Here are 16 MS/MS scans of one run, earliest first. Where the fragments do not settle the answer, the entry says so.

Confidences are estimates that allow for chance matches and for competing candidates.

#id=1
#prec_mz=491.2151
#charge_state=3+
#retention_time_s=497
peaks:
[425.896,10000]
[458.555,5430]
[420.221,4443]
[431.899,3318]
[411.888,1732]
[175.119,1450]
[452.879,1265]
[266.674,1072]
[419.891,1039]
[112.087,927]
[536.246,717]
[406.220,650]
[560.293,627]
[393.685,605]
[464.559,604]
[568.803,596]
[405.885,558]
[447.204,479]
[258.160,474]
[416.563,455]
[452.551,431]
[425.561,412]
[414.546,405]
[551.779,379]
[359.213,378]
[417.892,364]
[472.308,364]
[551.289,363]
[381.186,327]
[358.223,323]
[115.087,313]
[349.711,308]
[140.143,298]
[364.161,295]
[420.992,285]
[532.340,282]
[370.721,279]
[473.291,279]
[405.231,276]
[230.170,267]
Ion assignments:
458.555 → parent-H3PO4³⁺
175.119 → y1
112.087 → Imm-R-NH3
536.246 → y4-H3PO4
258.160 → b2²⁺
359.213 → b1
370.721 → b4-H3PO4²⁺
230.170 → cleaved tag
Possible identities: {"[TMT6plex]-ERS[Phospho]RS[Phospho]YER": 0.90}
Molecular formula: C51[13C]4H93N18[15N]O24P2
Calculated monoisotopic mass: 1470.6221 Da
Explained intensity: 23%
Observed mass: 1470.623 Da

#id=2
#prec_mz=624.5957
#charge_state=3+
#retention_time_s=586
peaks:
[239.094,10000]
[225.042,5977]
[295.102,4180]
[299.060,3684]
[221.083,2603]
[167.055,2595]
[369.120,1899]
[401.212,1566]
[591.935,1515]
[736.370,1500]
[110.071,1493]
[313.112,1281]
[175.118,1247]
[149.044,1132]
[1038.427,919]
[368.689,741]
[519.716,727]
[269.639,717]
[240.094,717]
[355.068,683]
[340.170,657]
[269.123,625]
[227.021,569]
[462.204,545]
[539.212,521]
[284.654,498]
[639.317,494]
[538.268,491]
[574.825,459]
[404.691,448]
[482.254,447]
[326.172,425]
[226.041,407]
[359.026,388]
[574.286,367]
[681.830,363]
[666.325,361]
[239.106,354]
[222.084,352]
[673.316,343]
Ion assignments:
401.212 → y3
591.935 → parent-H3PO4³⁺
736.370 → y6
110.071 → Imm-H
175.118 → y1
1038.427 → b7-H3PO4
368.689 → y6²⁺
519.716 → b7-H3PO4²⁺
269.639 → y4²⁺
340.170 → b4-H3PO4²⁺
462.204 → b6-H3PO4²⁺
639.317 → y5
538.268 → y4
404.691 → b5-H3PO4²⁺
482.254 → b2
Possible identities: {"[TMT6plex]-DHS[Phospho]QEDDPTHPER": 0.99}
Molecular formula: C70[13C]4H112N22[15N]O32P
Calculated monoisotopic mass: 1870.7686 Da
Explained intensity: 25%
Observed mass: 1870.765 Da

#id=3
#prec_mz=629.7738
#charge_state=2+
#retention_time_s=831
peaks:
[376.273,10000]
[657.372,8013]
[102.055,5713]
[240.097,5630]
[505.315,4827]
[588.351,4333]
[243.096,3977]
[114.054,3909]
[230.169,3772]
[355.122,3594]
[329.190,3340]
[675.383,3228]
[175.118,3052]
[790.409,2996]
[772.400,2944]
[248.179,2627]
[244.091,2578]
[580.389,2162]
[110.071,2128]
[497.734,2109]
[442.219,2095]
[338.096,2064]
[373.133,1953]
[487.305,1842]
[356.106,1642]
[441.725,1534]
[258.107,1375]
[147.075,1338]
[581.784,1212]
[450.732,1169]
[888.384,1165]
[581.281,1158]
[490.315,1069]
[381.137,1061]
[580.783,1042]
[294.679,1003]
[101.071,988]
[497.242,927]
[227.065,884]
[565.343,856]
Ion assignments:
376.273 → y1
102.055 → Imm-E
505.315 → y2
588.351 → y3-H3PO4
243.096 → b2
114.054 → b1
230.169 → cleaved tag
355.122 → int EQD-H2O
675.383 → y4-H3PO4
790.409 → y5-H3PO4
373.133 → int EQD
487.305 → y2-H2O
581.784 → parent-H3PO4²⁺ 2nd isotope
888.384 → y5
581.281 → parent-H3PO4²⁺ isotope
580.783 → parent-H3PO4²⁺
101.071 → Imm-Q
Possible identities: {"[Acetyl]-AEQDST[Phospho]EK[TMT6plex]": 0.90, "[Acetyl]-AEQDS[Phospho]TEK[TMT6plex]": 0.05}
Molecular formula: C45[13C]4H81N11[15N]O24P
Calculated monoisotopic mass: 1257.5329 Da
Explained intensity: 52%
Observed mass: 1257.533 Da

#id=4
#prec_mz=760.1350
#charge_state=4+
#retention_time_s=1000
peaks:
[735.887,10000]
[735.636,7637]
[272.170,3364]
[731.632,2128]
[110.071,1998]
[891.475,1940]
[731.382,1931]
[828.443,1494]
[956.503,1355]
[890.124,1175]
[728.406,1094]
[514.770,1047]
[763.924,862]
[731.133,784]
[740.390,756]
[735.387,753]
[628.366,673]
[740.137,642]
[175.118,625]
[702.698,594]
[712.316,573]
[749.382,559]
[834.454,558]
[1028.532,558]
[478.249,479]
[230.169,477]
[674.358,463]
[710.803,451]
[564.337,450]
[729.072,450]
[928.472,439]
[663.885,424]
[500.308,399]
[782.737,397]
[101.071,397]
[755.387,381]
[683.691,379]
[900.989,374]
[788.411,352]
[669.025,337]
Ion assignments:
735.887 → parent-H3PO4⁴⁺ isotope
735.636 → parent-H3PO4⁴⁺
272.170 → y2
110.071 → Imm-H
891.475 → y9-H3PO4
828.443 → b10²⁺
956.503 → b12²⁺
728.406 → b8²⁺
514.770 → y10-H3PO4²⁺
763.924 → b9²⁺
628.366 → b6²⁺
175.118 → y1
702.698 → b14³⁺
834.454 → y8-H3PO4
1028.532 → y10-H3PO4
478.249 → y4-H3PO4
230.169 → cleaved tag
564.337 → b5²⁺
663.885 → b7²⁺
500.308 → b4²⁺
101.071 → Imm-Q
755.387 → b16³⁺
683.691 → b13³⁺
788.411 → b17³⁺
Possible identities: {"[TMT6plex]-HK[TMT6plex]FQQQAEAEQQHGGTVVHS[Phospho]PR": 0.98}
Molecular formula: C122[13C]8H204N39[15N]2O41P
Calculated monoisotopic mass: 3036.5085 Da
Explained intensity: 75%
Observed mass: 3036.511 Da

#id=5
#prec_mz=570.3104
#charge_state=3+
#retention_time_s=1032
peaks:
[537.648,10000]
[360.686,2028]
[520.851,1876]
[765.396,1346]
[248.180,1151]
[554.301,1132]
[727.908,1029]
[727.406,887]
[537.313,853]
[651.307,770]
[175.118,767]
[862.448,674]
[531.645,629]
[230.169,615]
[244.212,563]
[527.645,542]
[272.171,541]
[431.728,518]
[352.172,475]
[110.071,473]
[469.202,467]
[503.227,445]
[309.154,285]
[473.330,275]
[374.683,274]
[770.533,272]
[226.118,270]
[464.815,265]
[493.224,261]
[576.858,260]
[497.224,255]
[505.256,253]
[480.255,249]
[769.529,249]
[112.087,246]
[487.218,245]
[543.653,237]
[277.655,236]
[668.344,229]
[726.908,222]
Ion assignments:
537.648 → parent-H3PO4³⁺
175.118 → y1
230.169 → cleaved tag
110.071 → Imm-H
464.815 → b4²⁺
576.858 → b6²⁺
112.087 → Imm-R-NH3
Possible identities: {"[TMT6plex]-LK[TMT6plex]VESHAS[Phospho]GSR": 0.50, "[TMT6plex]-LK[TMT6plex]VESHASGS[Phospho]R": 0.30, "[TMT6plex]-LK[TMT6plex]VES[Phospho]HASGSR": 0.10}
Observed mass: 1707.909 Da

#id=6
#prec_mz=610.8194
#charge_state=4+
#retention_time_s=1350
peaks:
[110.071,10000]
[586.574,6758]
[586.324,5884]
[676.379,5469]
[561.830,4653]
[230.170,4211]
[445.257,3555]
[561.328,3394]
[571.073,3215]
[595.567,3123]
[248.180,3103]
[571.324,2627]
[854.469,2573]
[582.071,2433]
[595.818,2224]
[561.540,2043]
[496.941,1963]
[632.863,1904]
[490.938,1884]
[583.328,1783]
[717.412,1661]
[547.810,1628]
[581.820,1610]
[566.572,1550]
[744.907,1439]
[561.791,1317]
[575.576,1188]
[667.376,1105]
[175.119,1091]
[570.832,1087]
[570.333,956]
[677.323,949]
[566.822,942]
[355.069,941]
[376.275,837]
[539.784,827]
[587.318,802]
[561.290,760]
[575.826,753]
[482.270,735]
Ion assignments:
110.071 → Imm-H
586.574 → parent-H3PO4⁴⁺ isotope
586.324 → parent-H3PO4⁴⁺
676.379 → y10²⁺
230.170 → cleaved tag
854.469 → b6-H3PO4
496.941 → y11³⁺
632.863 → y9²⁺
583.328 → y8²⁺
717.412 → b5-H3PO4
547.810 → y7²⁺
744.907 → y11²⁺
667.376 → y10-H2O²⁺
175.119 → y1
539.784 → b8-H3PO4²⁺
Possible identities: {"[TMT6plex]-IAYS[Phospho]AHHSVAPSTYNK[TMT6plex]R": 0.90}
Molecular formula: C100[13C]8H169N28[15N]2O32P
Calculated monoisotopic mass: 2439.2466 Da
Explained intensity: 51%
Observed mass: 2439.248 Da

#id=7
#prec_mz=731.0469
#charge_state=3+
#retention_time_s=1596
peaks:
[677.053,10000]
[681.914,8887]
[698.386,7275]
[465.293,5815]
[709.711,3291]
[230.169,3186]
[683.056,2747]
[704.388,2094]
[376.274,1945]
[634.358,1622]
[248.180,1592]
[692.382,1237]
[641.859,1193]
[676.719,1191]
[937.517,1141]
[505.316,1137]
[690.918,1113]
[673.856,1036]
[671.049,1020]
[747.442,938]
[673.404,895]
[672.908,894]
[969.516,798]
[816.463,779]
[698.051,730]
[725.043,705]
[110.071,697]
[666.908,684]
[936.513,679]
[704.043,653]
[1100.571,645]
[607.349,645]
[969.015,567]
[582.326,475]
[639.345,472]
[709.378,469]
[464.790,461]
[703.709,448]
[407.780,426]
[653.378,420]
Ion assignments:
698.386 → parent-H3PO4³⁺
465.293 → b4²⁺
709.711 → parent-CH4SO³⁺
230.169 → cleaved tag
376.274 → y1
634.358 → y3
505.316 → y2
673.856 → b8-H3PO4²⁺
747.442 → y4
673.404 → int K[TMT6plex]LDS
816.463 → y5-H3PO4
725.043 → parent-H2O³⁺
582.326 → b6²⁺
639.345 → b7²⁺
407.780 → b3²⁺
Possible identities: {"[TMT6plex]-NK[TMT6plex]LDSM[Oxidation]NS[Phospho]IEEK[TMT6plex]": 0.98}
Molecular formula: C81[13C]12H159N19[15N]3O33PS
Calculated monoisotopic mass: 2190.1212 Da
Explained intensity: 42%
Observed mass: 2190.119 Da

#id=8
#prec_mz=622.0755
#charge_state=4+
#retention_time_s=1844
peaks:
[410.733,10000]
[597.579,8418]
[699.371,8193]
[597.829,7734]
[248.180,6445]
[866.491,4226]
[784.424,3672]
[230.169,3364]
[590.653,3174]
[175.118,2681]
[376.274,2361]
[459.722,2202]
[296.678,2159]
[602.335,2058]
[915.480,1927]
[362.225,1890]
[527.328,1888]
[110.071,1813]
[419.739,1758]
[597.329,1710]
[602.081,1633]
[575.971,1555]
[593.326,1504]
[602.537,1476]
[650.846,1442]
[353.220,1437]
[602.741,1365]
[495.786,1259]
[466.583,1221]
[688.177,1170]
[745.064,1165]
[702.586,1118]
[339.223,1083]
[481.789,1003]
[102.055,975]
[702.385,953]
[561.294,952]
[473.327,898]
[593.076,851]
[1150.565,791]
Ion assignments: none
Possible identities: no confident match
Observed mass: 2484.273 Da

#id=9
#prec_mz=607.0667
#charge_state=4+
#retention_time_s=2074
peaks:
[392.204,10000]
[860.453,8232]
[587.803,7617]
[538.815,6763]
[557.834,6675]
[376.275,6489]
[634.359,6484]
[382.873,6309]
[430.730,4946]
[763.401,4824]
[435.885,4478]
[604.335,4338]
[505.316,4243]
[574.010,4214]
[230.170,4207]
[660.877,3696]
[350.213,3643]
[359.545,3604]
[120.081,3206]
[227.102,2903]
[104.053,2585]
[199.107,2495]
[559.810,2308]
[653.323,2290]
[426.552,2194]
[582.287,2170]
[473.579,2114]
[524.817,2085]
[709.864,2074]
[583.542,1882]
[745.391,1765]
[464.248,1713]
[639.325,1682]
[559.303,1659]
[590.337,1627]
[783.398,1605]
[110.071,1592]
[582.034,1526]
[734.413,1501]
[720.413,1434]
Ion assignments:
392.204 → b6³⁺
860.453 → y5
587.803 → b6²⁺
538.815 → b6-H3PO4²⁺
376.275 → y1
634.359 → y3
430.730 → y5²⁺
763.401 → y4
435.885 → b7³⁺
604.335 → b7-H3PO4²⁺
505.316 → y2
230.170 → cleaved tag
660.877 → b8-H3PO4²⁺
120.081 → Imm-F
227.102 → int PE
104.053 → Imm-M
199.107 → int PE-CO
653.323 → b7²⁺
473.579 → b8³⁺
709.864 → b8²⁺
745.391 → y4-H2O
783.398 → b9²⁺
110.071 → Imm-H
734.413 → b9-H3PO4²⁺
Possible identities: {"[TMT6plex]-K[TMT6plex]ES[Phospho]GPHMLFPEEEK[TMT6plex]": 0.99}
Molecular formula: C97[13C]12H173N21[15N]3O33PS
Calculated monoisotopic mass: 2424.2369 Da
Explained intensity: 69%
Observed mass: 2424.238 Da

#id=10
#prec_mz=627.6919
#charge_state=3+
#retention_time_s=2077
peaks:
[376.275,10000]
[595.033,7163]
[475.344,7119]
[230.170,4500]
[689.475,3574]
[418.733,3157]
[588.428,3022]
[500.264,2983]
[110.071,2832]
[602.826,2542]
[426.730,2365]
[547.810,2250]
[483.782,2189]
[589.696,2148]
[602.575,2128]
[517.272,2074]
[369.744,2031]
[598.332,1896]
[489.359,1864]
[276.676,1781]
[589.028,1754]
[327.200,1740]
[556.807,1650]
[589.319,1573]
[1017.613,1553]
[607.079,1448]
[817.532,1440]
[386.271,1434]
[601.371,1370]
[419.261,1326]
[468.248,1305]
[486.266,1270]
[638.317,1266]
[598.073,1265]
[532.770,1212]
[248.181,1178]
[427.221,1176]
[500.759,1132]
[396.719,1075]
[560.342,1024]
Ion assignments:
376.275 → y1
595.033 → parent-H3PO4³⁺
475.344 → y2
230.170 → cleaved tag
689.475 → y4
588.428 → y3
547.810 → b8-H3PO4²⁺
483.782 → b7-H3PO4²⁺
598.332 → b9-H3PO4²⁺
276.676 → b3-H3PO4²⁺
327.200 → b4-H3PO4²⁺
1017.613 → y7
817.532 → y5
386.271 → b1
419.261 → b6-H3PO4²⁺
468.248 → b6²⁺
638.317 → b9-H2O²⁺
532.770 → b7²⁺
Possible identities: {"[TMT6plex]-RPS[Phospho]TIAEQTLVK[TMT6plex]": 0.95}
Molecular formula: C74[13C]8H144N19[15N]2O26P
Calculated monoisotopic mass: 1880.0538 Da
Explained intensity: 58%
Observed mass: 1880.054 Da

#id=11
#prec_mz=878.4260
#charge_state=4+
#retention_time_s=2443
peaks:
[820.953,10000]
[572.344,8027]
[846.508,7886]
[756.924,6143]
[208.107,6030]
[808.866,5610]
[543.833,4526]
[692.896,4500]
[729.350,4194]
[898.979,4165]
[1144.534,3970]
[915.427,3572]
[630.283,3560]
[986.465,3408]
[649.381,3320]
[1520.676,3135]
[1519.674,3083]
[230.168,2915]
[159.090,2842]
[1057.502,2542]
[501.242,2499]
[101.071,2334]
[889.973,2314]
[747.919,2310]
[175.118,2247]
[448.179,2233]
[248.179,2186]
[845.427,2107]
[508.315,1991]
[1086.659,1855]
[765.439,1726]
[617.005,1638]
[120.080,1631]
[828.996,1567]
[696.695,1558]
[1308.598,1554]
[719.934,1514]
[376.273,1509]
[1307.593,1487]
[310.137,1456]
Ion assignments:
820.953 → b12²⁺
572.344 → b7²⁺
756.924 → b11²⁺
808.866 → y13²⁺
543.833 → b6²⁺
692.896 → b10²⁺
729.350 → y5
898.979 → b14-H3PO4²⁺
1144.534 → y9
915.427 → y6
630.283 → y4
986.465 → y7
649.381 → b9²⁺
1520.676 → y12 isotope
1519.674 → y12
230.168 → cleaved tag
159.090 → Imm-W
1057.502 → y8
501.242 → y3
101.071 → Imm-Q
747.919 → b11-H2O²⁺
175.118 → y1
508.315 → b5²⁺
1086.659 → b6
1308.598 → y10 isotope
1307.593 → y10
310.137 → int PPD
Possible identities: {"[TMT6plex]-K[TMT6plex]QTQAAGPGSQQSS[Phospho]PPDYSAAWVEYYR": 0.85, "[TMT6plex]-K[TMT6plex]QTQAAGPGSQQS[Phospho]SPPDYSAAWVEYYR": 0.10}
Molecular formula: C147[13C]8H231N38[15N]2O51P
Calculated monoisotopic mass: 3509.6659 Da
Explained intensity: 74%
Observed mass: 3509.675 Da

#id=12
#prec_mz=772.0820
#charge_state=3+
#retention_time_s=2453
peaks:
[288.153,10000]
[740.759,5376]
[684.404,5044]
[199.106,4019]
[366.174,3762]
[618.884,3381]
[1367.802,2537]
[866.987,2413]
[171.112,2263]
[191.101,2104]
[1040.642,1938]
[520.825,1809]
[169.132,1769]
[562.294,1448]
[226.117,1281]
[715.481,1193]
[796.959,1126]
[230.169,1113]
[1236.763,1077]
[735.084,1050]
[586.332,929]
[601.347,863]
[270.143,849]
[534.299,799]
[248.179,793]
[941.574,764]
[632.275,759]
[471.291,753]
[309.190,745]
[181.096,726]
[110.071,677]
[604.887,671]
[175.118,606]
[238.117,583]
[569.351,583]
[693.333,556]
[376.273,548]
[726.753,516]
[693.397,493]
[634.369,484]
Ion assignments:
288.153 → y3
684.404 → b9²⁺
199.106 → int PT
618.884 → b8²⁺
1367.802 → b9
866.987 → b13-H3PO4²⁺
171.112 → int PT-CO
191.101 → y2
1040.642 → b6
520.825 → b6²⁺
226.117 → int PQ
715.481 → b3
796.959 → b11²⁺
230.169 → cleaved tag
1236.763 → b8
270.143 → y3-H2O
941.574 → b5
471.291 → b5²⁺
181.096 → int PT-H2O
569.351 → b7²⁺
Possible identities: {"[TMT6plex]-GAK[TMT6plex]PEVPVMPQGT[Phospho]PVPTA": 0.99}
Molecular formula: C95[13C]8H171N22[15N]2O31PS
Calculated monoisotopic mass: 2313.2210 Da
Explained intensity: 66%
Observed mass: 2313.224 Da

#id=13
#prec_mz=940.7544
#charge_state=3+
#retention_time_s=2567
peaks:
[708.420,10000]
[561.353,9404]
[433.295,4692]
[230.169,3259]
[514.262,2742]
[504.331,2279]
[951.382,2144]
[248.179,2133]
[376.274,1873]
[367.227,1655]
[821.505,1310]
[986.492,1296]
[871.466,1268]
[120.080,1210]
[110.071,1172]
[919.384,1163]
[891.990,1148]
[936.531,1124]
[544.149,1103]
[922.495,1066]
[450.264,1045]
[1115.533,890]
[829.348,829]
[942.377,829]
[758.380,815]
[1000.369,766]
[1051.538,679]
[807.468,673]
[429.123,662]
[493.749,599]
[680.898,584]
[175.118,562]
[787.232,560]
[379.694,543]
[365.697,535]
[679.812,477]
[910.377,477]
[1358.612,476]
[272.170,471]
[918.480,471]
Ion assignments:
708.420 → y5
561.353 → y4
433.295 → y2
230.169 → cleaved tag
514.262 → b2
504.331 → y3
951.382 → b15-H3PO4²⁺
376.274 → y1
367.227 → b1
821.505 → y6
986.492 → b6
871.466 → b5
120.080 → Imm-F
110.071 → Imm-H
936.531 → y7
922.495 → b6-CH4SO
450.264 → b2-CH4SO
1115.533 → b7
829.348 → b13-H3PO4²⁺
758.380 → b4
1000.369 → b15²⁺
1051.538 → b7-CH4SO
807.468 → b5-CH4SO
493.749 → b6²⁺
379.694 → b4²⁺
679.812 → b10²⁺
1358.612 → b10
Possible identities: {"[TMT6plex]-HM[Oxidation]PFLDEGGEDS[Phospho]DEDIFGAGK[TMT6plex]": 0.99}
Molecular formula: C113[13C]8H181N26[15N]2O45PS
Calculated monoisotopic mass: 2819.2403 Da
Explained intensity: 84%
Observed mass: 2819.241 Da

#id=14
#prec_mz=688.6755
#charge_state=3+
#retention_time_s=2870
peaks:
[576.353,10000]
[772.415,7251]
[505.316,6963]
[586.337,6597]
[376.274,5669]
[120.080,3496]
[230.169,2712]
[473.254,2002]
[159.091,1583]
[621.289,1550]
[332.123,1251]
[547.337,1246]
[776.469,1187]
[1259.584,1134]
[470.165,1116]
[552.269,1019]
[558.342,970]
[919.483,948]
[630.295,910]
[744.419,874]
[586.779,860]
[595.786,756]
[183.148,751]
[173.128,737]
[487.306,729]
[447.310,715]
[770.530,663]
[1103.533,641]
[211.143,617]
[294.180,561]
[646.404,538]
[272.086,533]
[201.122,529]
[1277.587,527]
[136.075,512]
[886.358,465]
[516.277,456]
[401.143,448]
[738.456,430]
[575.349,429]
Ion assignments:
576.353 → y3
772.415 → b4
505.316 → y2
586.337 → b3
376.274 → y1
120.080 → Imm-F
230.169 → cleaved tag
473.254 → b2
159.091 → Imm-W
776.469 → y5
558.342 → a3
919.483 → b5
744.419 → a4
173.128 → int SL-CO
487.306 → y2-H2O
1103.533 → b7-H3PO4
201.122 → int SL
1277.587 → b9-H3PO4
Possible identities: {"[TMT6plex]-NELWFS[Phospho]DSSLAEK[TMT6plex]": 0.90, "[TMT6plex]-NELWFSDS[Phospho]SLAEK[TMT6plex]": 0.05}
Molecular formula: C84[13C]8H141N18[15N]2O31P
Calculated monoisotopic mass: 2063.0018 Da
Explained intensity: 76%
Observed mass: 2063.005 Da

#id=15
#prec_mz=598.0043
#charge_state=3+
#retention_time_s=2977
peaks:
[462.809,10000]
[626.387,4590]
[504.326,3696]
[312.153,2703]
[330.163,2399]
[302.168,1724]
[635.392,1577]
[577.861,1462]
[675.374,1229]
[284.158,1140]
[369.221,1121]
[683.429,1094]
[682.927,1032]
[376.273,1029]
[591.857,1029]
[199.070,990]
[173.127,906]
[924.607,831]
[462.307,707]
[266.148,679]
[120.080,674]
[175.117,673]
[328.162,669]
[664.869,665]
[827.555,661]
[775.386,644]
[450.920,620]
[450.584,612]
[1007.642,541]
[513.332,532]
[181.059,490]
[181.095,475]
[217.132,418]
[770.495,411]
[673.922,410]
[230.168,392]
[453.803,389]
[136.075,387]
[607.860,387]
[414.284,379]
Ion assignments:
462.809 → y6²⁺
626.387 → y9-H3PO4²⁺
504.326 → y7-H3PO4²⁺
312.153 → b3-H2O
330.163 → b3
302.168 → a3
577.861 → y8-H3PO4²⁺
675.374 → y9²⁺
683.429 → y10-H3PO4²⁺ isotope
682.927 → y10-H3PO4²⁺
199.070 → b2-H2O
924.607 → y6
120.080 → Imm-F
175.117 → y1
827.555 → y5
1007.642 → y7-H3PO4
230.168 → cleaved tag
414.284 → y5²⁺
Possible identities: {"[Acetyl]-SSILPFT[Phospho]PPVVK[TMT6plex]R": 0.99}
Molecular formula: C78[13C]4H136N18[15N]O23P
Calculated monoisotopic mass: 1790.9899 Da
Explained intensity: 70%
Observed mass: 1790.991 Da

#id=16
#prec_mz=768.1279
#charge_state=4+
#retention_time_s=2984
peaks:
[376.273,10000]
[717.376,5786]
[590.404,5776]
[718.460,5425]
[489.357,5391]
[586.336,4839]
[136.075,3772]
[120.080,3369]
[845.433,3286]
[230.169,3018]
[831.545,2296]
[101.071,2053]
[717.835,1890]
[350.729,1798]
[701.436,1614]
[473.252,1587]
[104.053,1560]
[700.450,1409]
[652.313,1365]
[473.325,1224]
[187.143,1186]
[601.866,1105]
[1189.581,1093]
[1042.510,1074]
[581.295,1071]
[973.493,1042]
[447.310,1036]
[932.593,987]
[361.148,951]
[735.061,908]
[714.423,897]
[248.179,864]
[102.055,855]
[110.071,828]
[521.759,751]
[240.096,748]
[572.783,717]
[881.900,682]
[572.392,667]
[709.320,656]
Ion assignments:
376.273 → y1
717.376 → b4
590.404 → y3
718.460 → y4
489.357 → y2
586.336 → b3
136.075 → Imm-Y
120.080 → Imm-F
845.433 → b5
230.169 → cleaved tag
831.545 → y5
101.071 → Imm-Q
350.729 → y4-H2O²⁺
701.436 → y4-NH3
473.252 → b2
104.053 → Imm-M
700.450 → y4-H2O
1189.581 → b8-H3PO4
1042.510 → b7-H3PO4
973.493 → b6
932.593 → y6
102.055 → Imm-E
572.392 → y3-H2O
Possible identities: {"[TMT6plex]-DQLMQQS[Phospho]FNMEQANYTIQTLK[TMT6plex]": 0.99}
Molecular formula: C124[13C]8H212N31[15N]2O44PS2
Calculated monoisotopic mass: 3068.4754 Da
Explained intensity: 80%
Observed mass: 3068.482 Da

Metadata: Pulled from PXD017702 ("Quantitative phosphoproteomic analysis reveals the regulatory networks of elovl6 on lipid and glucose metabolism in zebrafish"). The biological source of the sample is Danio rerio. The study asks how loss of the fatty acid elongase elovl6 rewires lipid and glucose metabolism in zebrafish liver. Livers of wild-type and elovl6 knockout fish (three fish pooled per sample, three samples per genotype) were analysed by transcriptomics, TMT proteomics and TMT phosphoproteomics. These runs are high-pH fractions of one TMT-labelled, phosphopeptide-enriched pool holding both genotypes. Sample details: material: liver; extract: IMAC phosphopeptide enrichment; tmt mix: wild type and elovl6 knockout livers. enzyme=trypsin. MS2 spectra: HCD, acquired on Q Exactive Plus.